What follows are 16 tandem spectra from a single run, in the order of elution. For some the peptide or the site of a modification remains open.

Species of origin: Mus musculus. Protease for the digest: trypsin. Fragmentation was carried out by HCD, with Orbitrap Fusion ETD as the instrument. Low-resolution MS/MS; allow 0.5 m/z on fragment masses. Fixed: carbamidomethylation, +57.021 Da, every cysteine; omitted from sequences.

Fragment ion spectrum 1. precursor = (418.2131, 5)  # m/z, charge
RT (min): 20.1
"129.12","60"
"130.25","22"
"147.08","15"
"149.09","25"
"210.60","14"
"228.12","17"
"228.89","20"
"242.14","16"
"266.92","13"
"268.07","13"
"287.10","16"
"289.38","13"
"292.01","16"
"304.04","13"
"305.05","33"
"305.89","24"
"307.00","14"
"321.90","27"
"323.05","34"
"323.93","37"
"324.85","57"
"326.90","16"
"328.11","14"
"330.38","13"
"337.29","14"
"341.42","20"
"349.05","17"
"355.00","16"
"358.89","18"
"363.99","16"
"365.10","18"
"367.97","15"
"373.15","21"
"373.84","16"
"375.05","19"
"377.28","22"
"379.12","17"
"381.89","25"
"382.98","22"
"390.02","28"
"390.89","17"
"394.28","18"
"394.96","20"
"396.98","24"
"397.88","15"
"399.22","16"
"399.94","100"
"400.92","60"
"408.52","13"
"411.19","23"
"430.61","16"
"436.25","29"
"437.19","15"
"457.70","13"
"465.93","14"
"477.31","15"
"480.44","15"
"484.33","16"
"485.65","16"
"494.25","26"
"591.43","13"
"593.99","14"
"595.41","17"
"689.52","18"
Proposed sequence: KKEPQVSTTTHYNHMGTK (99%)
Protein match: Receptor-type tyrosine-protein phosphatase zeta (Ptprz1, B9EKR1)
Location: 456-473
Peak labels: 129.12 y1-18 or b2(2+); 147.08 y1; 305.05 y3; 436.25 y4; 689.52 y12(2+)

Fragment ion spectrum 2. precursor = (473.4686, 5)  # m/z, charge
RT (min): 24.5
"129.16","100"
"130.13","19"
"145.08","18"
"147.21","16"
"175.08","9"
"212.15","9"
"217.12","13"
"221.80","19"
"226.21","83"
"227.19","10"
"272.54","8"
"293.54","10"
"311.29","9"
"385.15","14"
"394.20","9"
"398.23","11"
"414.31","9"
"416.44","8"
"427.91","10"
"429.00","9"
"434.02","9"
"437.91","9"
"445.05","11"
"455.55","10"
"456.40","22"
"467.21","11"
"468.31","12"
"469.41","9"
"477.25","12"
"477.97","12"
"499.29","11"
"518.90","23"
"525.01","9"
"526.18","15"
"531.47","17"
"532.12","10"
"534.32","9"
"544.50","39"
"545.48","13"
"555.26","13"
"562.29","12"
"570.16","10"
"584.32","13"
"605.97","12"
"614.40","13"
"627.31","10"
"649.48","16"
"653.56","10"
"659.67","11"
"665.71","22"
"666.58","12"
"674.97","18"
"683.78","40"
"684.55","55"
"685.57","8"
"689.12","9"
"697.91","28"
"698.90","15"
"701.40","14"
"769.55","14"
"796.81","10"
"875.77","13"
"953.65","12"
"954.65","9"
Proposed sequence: SGPKPFSAPKPQTSPSPKPATKK (99%)
Protein match: Adenylyl cyclase-associated protein 1 (Cap1, P40124)
Location: 294-316
Peak labels: 129.16 y1-18; 145.08 b2; 147.21 y1; 499.29 b10(2+) or y14(3+); 544.50 y5; 545.48 y5 iso1; 614.40 b6; 653.56 b13-18(2+); 683.78 y13(2+); 701.40 b7; 769.55 y7; 796.81 y15(2+); 875.77 y17(2+); 953.65 y9; 954.65 y9 iso1

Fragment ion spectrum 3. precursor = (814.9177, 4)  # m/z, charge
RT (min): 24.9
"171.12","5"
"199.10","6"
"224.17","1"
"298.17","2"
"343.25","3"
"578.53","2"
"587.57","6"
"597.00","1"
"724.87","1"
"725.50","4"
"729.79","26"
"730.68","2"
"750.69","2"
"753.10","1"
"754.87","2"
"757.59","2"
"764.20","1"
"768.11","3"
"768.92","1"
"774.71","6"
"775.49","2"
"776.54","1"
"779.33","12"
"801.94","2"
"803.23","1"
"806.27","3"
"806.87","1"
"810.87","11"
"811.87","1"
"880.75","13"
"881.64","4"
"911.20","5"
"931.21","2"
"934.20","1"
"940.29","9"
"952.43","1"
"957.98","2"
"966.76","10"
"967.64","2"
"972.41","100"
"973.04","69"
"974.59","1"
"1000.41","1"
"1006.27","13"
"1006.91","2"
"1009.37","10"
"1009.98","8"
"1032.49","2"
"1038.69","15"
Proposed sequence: GSPTPSGTRPTTGQATPQSQQPPKPPEQSRR (90%)
Protein match: Protein piccolo (Pclo, Q9QYX7)
Location: 812-842
Peak labels: 343.25 b4; 806.27 y22(3+); 880.75 y15(2+); 940.29 y26(3+); 966.76 y17(2+); 972.41 y27(3+); 1006.27 y28(3+); 1038.69 y29(3+)

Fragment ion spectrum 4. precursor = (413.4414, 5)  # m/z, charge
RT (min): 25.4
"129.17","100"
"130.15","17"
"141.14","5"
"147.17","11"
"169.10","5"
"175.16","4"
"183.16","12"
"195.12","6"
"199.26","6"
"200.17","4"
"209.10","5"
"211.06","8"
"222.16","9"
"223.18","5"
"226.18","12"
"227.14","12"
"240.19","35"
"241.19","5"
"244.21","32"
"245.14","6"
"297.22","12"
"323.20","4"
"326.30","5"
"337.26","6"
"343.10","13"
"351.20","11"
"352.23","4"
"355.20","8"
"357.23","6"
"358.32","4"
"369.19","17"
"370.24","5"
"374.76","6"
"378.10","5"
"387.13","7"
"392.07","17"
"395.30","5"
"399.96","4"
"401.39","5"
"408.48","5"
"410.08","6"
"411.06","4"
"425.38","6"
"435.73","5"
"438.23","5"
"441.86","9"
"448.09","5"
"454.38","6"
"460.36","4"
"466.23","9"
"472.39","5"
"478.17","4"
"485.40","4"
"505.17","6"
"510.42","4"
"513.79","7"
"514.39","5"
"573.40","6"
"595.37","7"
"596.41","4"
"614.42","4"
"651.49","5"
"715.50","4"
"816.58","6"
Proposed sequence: EKEPEKPAKPLTTEKLPK (99%)
Protein match: Stromal membrane-associated protein 1 (Smap1, Q91VZ6)
Location: 151-168
Peak labels: 129.17 y1-18; 147.17 y1; 226.18 y2-18; 227.14 y2-17; 240.19 b2-18; 244.21 y2; 343.10 y9(3+); 357.23 y3; 369.19 b3-18; 387.13 b3; 441.86 y12(3+); 466.23 b4-18; 485.40 y4; 614.42 y5; 715.50 y6; 816.58 y7

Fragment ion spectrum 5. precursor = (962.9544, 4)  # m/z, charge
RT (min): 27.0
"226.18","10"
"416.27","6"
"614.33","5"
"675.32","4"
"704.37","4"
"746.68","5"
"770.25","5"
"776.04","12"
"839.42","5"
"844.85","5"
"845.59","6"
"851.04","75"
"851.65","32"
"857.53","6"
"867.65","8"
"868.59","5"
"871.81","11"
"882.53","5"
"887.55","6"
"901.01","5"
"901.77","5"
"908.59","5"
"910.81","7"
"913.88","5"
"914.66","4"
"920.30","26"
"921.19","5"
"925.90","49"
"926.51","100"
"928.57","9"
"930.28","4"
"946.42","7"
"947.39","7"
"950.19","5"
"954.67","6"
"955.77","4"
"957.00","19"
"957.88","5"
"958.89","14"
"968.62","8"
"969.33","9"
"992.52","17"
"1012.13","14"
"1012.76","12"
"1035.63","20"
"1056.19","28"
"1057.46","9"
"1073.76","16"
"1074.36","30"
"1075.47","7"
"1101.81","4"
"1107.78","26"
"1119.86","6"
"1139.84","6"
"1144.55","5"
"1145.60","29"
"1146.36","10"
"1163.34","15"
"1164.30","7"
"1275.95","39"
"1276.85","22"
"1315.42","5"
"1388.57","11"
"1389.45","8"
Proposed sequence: DGGGENTDEAQPQPQSQSPSSNKRPSNSTPPPTQLSK (90%)
Protein match: Serine/threonine-protein phosphatase 2A 56 kDa regulatory subunit (Ppp2r5d, Q7TNL5)
Location: 28-64
Peak labels: 416.27 b5; 614.33 b7-17; 776.04 y22(3+); 851.04 y24(3+); 867.65 y8; 868.59 y8 iso1; 913.88 b18(2+); 925.90 y26(3+); 946.42 b10; 958.89 precursor-18(4+); 968.62 y9; 992.52 y28(3+); 1012.13 y19(2+); 1035.63 y29(3+); 1057.46 b11-17; 1073.76 y30(3+); 1074.36 b11; 1075.47 b11 iso1; 1145.60 y32(3+); 1163.34 y22(2+); 1275.95 y24(2+); 1388.57 y26(2+) or b27-18(2+)

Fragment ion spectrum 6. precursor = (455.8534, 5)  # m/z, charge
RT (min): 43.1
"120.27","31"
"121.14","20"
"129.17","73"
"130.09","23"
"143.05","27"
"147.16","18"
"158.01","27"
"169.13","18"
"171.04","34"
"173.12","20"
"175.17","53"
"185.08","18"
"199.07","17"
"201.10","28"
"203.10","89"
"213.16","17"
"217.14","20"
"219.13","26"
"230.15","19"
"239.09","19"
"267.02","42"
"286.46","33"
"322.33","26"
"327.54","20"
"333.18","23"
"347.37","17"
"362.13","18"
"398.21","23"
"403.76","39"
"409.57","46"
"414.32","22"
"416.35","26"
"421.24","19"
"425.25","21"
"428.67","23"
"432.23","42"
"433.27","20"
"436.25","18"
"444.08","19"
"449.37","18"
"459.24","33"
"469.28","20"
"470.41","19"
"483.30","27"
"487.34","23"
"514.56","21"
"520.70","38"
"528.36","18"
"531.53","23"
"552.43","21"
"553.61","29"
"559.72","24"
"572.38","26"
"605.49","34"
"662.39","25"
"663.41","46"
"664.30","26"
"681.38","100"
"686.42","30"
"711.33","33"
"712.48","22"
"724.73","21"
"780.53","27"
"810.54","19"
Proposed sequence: VKTTGIVETHFTFKNLHFR (99%)
Protein match: Guanine nucleotide-binding protein G(o) subunit alpha (Gnao1, P18872)
Location: 180-198
Peak labels: 120.27 immonium F; 175.17 y1; 322.33 y2; 459.24 y3; 469.28 b5-18; 487.34 b5; 572.38 y4; 605.49 y9(2+); 686.42 y5; 724.73 y11(2+); 810.54 b8-18

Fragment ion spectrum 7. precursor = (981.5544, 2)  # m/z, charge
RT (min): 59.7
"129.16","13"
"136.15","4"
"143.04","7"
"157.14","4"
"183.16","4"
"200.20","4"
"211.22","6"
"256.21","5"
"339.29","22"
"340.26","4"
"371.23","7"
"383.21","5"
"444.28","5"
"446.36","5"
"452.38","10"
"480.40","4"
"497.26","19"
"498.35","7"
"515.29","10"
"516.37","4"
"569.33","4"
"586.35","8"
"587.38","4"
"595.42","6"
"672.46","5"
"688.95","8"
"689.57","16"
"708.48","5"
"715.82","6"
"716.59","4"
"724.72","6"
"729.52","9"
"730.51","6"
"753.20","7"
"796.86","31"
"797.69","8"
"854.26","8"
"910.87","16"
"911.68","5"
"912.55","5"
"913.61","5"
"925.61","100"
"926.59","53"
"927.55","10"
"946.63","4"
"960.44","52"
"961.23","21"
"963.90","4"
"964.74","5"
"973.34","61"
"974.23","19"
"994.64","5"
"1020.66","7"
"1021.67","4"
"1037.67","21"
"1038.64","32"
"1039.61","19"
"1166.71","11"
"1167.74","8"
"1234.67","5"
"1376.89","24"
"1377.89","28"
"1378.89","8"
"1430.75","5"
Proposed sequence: QPLFSPGPRGPVLTPSRR (60%)
Peak labels: 157.14 y1-18; 339.29 b3; 515.29 y4; 516.37 y4 iso1; 729.52 y6; 730.51 y6 iso1; 925.61 y8; 926.59 y8 iso1; 964.74 y9-18; 1020.66 b10-17; 1021.67 b10-17 iso1; 1037.67 b10; 1430.75 b14-17

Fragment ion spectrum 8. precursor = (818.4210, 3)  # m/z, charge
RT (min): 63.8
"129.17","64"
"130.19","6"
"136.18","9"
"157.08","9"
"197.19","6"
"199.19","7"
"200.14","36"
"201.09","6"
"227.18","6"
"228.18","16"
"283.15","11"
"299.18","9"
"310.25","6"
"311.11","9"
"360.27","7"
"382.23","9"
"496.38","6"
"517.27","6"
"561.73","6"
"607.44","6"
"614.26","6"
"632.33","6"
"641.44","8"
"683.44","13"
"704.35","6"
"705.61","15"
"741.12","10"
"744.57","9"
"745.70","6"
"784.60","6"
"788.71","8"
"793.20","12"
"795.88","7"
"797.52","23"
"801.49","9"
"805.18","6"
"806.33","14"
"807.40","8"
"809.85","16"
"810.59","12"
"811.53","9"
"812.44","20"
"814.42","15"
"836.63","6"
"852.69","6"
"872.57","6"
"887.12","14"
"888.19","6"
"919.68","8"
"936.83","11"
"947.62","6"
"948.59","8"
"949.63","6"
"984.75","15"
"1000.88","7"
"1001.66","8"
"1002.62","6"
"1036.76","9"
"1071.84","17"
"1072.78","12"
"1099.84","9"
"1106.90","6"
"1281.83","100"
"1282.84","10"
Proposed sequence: FYAAEVTSALMFLHQHGVIYR (99%)
Protein match: Protein kinase C epsilon type (Prkce, P16054)
Location: 511-531
Peak labels: 136.18 immonium Y; 157.08 y1-18; 283.15 a2; 311.11 b2; 382.23 b3; 561.73 y9(2+); 607.44 y5; 744.57 y6; 793.20 y13(2+); 812.44 precursor-18(3+); 836.63 y14(2+); 872.57 y7; 887.12 y15(2+); 936.83 y16(2+); 1000.88 y17(2+); 1036.76 y18(2+)

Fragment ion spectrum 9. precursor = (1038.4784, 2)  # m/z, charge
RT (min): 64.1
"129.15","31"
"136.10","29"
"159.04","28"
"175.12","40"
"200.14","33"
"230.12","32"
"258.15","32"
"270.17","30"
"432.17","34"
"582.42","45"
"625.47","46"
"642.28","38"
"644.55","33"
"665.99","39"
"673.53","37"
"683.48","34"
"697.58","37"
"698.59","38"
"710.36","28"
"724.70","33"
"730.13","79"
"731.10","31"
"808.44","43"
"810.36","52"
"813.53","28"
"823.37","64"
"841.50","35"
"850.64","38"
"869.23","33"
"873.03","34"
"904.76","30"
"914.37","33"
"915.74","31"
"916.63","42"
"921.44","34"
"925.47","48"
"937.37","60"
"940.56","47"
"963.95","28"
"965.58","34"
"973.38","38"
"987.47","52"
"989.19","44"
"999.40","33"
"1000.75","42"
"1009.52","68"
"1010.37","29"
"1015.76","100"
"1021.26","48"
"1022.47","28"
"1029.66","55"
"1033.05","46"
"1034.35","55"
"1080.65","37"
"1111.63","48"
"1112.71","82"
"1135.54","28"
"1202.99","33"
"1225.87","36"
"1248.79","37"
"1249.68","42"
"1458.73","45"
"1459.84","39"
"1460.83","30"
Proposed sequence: MNWGEPIHWDLDMYIR (99%)
Peak labels: 136.10 immonium Y; 159.04 immonium W; 175.12 y1; 270.17 y2-18; 432.17 b3; 582.42 y4; 730.13 y11(2+); 810.36 y6 or b7-18; 813.53 b13(2+); 925.47 y7; 963.95 y15-18(2+); 965.58 b8; 1029.66 precursor-18(2+); 1111.63 y8; 1248.79 y9; 1458.73 y11; 1459.84 y11 iso1

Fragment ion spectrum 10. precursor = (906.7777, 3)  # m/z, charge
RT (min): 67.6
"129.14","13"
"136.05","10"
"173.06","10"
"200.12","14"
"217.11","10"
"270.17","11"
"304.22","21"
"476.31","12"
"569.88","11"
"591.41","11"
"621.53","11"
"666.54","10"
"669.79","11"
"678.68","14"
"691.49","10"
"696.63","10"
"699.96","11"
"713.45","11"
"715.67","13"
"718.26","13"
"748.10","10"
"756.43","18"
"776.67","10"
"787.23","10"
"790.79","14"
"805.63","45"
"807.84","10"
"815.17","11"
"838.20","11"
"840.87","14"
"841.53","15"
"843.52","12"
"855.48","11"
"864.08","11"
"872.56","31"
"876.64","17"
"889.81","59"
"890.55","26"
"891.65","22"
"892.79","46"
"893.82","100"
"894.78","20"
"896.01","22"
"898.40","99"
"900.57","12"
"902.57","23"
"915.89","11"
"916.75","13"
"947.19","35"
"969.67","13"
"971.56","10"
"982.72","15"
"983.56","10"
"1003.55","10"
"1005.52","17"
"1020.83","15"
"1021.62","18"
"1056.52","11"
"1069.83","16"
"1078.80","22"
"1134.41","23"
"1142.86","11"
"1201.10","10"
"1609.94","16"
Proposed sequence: FSSLQDMQTAPSLAHVLWDDLSEK (99%)
Protein match: Serine/threonine-protein kinase 32C (Stk32c, Q8QZV4)
Location: 342-365
Peak labels: 129.14 y1-18; 217.11 b2-18; 304.22 b3-18; 476.31 y4; 591.41 y5; 621.53 y10(2+); 713.45 y12(2+); 748.10 y13-18(2+); 805.63 y14(2+); 807.84 b15(2+); 840.87 y15(2+); 892.79 y7; 1005.52 y8; 1069.83 y19-18(2+); 1078.80 y19(2+); 1142.86 y20(2+); 1609.94 y14

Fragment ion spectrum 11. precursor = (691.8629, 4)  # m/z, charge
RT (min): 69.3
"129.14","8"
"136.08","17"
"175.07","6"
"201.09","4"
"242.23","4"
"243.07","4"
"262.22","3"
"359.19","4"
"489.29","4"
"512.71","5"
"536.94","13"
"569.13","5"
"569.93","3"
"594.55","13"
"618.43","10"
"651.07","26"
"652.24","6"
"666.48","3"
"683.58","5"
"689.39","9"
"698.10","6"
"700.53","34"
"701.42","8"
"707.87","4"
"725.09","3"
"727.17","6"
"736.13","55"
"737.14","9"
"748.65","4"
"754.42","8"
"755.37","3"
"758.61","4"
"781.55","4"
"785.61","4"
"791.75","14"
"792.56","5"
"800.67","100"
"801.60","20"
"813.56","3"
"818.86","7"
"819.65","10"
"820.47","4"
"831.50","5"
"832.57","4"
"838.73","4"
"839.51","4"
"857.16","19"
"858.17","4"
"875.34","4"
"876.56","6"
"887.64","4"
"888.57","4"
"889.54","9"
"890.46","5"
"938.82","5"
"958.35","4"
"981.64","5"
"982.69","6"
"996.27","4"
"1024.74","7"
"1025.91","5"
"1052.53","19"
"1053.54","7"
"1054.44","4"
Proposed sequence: LKDFNVGDYIEAVLDRNLAENISR (99%)
Protein match: Glycogen phosphorylase, brain form (Pygb, Q8CI94)
Location: 255-278
Peak labels: 136.08 immonium Y; 242.23 b2; 262.22 y2; 489.29 y4; 536.94 y9(2+); 594.55 y10(2+); 618.43 y5 or b5; 651.07 y11(2+); 689.39 y6; 700.53 y12(2+); 736.13 y13(2+); 791.75 y14-18(2+) or b21-18(3+); 800.67 y14(2+); 857.16 y15(2+); 889.54 b8; 890.46 b8 iso1; 938.82 y16(2+); 996.27 y17(2+); 1052.53 b9; 1053.54 b9 iso1

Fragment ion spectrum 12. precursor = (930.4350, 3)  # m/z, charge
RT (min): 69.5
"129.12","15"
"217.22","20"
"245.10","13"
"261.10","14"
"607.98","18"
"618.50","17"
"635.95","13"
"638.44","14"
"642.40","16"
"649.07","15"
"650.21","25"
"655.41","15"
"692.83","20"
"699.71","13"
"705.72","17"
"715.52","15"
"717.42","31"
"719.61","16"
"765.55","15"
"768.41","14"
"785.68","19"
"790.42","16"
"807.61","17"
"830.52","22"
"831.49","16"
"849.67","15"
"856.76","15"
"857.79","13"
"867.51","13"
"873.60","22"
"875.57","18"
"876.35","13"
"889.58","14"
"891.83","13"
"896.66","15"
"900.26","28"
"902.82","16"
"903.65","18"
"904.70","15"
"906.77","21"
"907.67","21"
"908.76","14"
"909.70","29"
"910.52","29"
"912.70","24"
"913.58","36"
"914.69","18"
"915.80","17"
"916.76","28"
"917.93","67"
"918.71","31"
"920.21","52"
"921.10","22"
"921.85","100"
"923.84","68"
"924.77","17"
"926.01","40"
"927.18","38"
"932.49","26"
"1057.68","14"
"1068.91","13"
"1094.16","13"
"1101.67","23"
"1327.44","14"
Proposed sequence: MLSSCCKMTDIMTEGITIVEDINK (90%)
Protein match: Syntaxin-binding protein 1 (Stxbp1, O08599)
Location: 40-63
Peak labels: 129.12 y1-18; 217.22 a2; 245.10 b2; 261.10 y2; 607.98 b10(2+); 618.50 y5; 717.42 y6; 830.52 y7; 867.51 b7; 873.60 b15(2+); 896.66 y16(2+); 913.58 y8-18; 914.69 y8-18 iso1; 1101.67 y10; 1327.44 b11

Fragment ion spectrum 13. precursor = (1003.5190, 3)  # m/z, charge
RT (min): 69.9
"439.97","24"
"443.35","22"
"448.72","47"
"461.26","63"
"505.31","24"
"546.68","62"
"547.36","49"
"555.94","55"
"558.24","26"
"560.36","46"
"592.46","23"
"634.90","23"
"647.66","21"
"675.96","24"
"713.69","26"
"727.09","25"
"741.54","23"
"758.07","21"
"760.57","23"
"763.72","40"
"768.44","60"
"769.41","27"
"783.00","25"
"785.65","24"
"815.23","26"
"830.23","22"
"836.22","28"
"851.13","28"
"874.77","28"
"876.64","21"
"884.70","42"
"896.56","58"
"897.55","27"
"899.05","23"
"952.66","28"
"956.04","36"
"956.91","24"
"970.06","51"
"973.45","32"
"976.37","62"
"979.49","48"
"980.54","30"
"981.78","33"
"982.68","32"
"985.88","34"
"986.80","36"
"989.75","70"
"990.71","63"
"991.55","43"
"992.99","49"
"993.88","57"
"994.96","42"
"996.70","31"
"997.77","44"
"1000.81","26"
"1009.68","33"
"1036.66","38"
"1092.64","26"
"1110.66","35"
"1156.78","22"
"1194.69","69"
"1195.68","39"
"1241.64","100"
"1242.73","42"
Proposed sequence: SGERQPIQITMPFTDIGTFETVWQVK (90%)
Protein match: CB1 cannabinoid receptor-interacting protein 1 (Cnrip1, Q5M8N0)
Location: 99-124
Peak labels: 505.31 b9(2+); 555.94 b10(2+); 558.24 b5; 560.36 y4; 760.57 y6; 768.44 b7; 769.41 b7 iso1; 836.22 y14(2+); 884.70 y15(2+); 896.56 b8; 897.55 b8 iso1; 899.05 b16-18(2+); 997.77 precursor-18(3+); 1000.81 y17(2+); 1009.68 b9; 1036.66 y8; 1092.64 b10-18; 1110.66 b10; 1194.69 y10; 1195.68 y10 iso1; 1241.64 b11; 1242.73 b11 iso1

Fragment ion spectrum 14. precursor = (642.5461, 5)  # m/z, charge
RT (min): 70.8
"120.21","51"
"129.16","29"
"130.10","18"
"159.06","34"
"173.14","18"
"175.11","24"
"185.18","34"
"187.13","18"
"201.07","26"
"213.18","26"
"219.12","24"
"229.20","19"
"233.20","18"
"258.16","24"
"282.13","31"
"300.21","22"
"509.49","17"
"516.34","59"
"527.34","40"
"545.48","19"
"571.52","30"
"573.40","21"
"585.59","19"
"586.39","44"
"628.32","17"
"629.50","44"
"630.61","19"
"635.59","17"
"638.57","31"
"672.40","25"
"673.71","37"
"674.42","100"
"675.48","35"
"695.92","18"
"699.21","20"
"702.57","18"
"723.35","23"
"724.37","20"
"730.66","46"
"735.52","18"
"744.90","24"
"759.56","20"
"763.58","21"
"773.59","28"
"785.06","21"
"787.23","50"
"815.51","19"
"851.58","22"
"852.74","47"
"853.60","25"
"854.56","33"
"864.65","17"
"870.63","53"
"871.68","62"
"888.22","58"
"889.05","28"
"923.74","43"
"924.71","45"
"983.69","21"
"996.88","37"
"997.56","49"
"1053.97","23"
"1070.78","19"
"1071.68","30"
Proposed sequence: KVEAVFVGTGDLFAAMLLAWTHKHPDNLK (99%)
Protein match: Pyridoxal kinase (Pdxk, Q8K183)
Location: 225-253
Peak labels: 120.21 immonium F; 129.16 y1-18; 159.06 immonium W; 527.34 b5; 545.48 y9(2+); 586.39 y5; 638.57 y10(2+); 674.42 b6; 675.48 b6 iso1; 723.35 y6; 730.66 y12(2+); 773.59 b7; 787.23 y13(2+) or b22(3+); 851.58 y7; 852.74 y14(2+); 888.22 y15(2+); 923.74 y16(2+); 996.88 y17(2+); 1053.97 y18(2+); 1071.68 y9-18

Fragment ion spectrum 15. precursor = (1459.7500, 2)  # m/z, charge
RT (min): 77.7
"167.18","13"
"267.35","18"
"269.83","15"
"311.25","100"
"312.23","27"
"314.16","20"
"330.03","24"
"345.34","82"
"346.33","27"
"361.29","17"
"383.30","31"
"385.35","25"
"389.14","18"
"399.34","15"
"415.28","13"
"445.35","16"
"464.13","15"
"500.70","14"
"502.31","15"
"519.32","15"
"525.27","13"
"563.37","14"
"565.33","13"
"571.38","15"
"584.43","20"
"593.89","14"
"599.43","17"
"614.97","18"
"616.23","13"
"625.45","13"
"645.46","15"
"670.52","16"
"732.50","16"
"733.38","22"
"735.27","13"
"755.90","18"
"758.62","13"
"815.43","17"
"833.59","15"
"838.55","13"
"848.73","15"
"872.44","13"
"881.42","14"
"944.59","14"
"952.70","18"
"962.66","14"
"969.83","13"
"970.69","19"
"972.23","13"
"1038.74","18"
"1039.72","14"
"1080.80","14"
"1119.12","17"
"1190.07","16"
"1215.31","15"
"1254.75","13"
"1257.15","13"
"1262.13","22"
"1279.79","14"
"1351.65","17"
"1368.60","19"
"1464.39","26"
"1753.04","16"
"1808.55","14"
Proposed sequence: TADTPFSLFEGMAGTIYFLADLLVPTK (90%)
Protein match: Glutathione S-transferase LANCL1 (Lancl1, O89112)
Location: 365-391
Peak labels: 345.34 y3; 361.29 a4; 389.14 b4; 670.52 y6; 815.43 b8-18; 833.59 b8; 838.55 y8-18; 969.83 y9 or y18(2+); 1279.79 y11; 1368.60 b13; 1753.04 y16

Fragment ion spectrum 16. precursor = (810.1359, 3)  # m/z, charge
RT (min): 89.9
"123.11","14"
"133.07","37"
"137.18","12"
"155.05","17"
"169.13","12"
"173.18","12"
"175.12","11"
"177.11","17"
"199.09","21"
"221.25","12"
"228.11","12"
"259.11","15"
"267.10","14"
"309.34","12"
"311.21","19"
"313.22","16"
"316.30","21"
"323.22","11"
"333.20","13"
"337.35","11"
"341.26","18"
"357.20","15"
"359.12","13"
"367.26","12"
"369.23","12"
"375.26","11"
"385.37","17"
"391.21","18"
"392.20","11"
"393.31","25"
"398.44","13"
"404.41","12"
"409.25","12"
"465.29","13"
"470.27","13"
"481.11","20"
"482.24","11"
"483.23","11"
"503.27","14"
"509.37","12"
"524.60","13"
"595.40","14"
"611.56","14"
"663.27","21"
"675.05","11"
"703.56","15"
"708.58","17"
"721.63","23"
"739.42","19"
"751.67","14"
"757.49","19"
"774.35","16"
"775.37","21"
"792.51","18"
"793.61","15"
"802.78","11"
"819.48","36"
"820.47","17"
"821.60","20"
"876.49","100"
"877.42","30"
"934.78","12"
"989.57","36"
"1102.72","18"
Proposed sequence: ASSIFPILSAILLLLGGVCVAASR (90%)
Protein match: Voltage-dependent calcium channel gamma-8 subunit (Cacng8, Q8VHW2)
Location: 126-149
Peak labels: 175.12 y1; 228.11 b3-18; 333.20 y3; 341.26 b4-18; 404.41 y4; 503.27 y5; 663.27 y6; 721.63 y14(2+); 819.48 y8; 820.47 y8 iso1; 876.49 y9; 877.42 y9 iso1; 989.57 y10; 1102.72 y11